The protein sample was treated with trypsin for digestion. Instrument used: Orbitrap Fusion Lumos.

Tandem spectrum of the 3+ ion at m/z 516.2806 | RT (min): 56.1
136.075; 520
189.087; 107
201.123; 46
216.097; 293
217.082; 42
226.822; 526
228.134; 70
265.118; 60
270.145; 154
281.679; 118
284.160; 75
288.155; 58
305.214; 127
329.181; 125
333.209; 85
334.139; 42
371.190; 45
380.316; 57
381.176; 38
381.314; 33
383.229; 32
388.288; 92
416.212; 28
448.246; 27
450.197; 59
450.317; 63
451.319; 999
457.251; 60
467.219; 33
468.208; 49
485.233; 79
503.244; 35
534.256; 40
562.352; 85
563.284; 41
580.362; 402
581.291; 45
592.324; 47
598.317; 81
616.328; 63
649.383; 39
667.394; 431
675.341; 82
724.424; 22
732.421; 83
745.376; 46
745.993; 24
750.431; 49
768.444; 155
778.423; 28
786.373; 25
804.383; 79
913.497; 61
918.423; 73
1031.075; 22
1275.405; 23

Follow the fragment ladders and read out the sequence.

The precursor m/z of 516.2806 at charge 3+ translates to a neutral mass of 1545.820 Da.

y series, reading in from the C-terminus, initial value water plus a proton (19.018):
y1 451.319: +432.301 = K(+304.21)
y2 580.362: +129.043 = E
y3 667.394: +87.032 = S
y4 768.444: +101.050 = T
Subtract the last y ion from the whole peptide (MH+): 778.38 = a gap (residues unknown)

b series | from N-terminus | start H+ (1.007):
b2 216.097: +215.090 = maybe N + T, or Q + S; order not shown
b3 329.181: +113.084 = L/I
b4 416.212: +87.031 = S
b5 503.244: +87.032 = S
b6 616.328: +113.084 = L/I

The complement of y 768.444 lies 163.06 from b 616.328: Y

Sequence with mass gaps: [215.090 Da]LSSLYTSEK[+304.2071]. Mass does not tell L from I, so L stands for either.

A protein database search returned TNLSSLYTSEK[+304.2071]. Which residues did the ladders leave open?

215.090: TN, 215.091 by calculation
Whole peptide: calculated 1545.821 Da, measured 1545.820.

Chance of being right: 0.99
Explained peaks: 136.075 imm(Y), 189.087 internal TS, 201.123 internal LS, 216.097 b2, 217.082 internal SE, 228.134 internal NL, 265.118 internal YT, 270.145 internal LSS-18, 281.679 y2-18(2+), 288.155 internal LSS, 305.214 intact tag, 329.181 b3, 416.212 b4, 451.319 y1, 457.251 y5-18(2+), 485.233 b5-18, 503.244 b5, 562.352 y2-18, 580.362 y2, 598.317 b6-18, 616.328 b6, 649.383 y3-18, 667.394 y3, 750.431 y4-18, 768.444 y4, 913.497 y5-18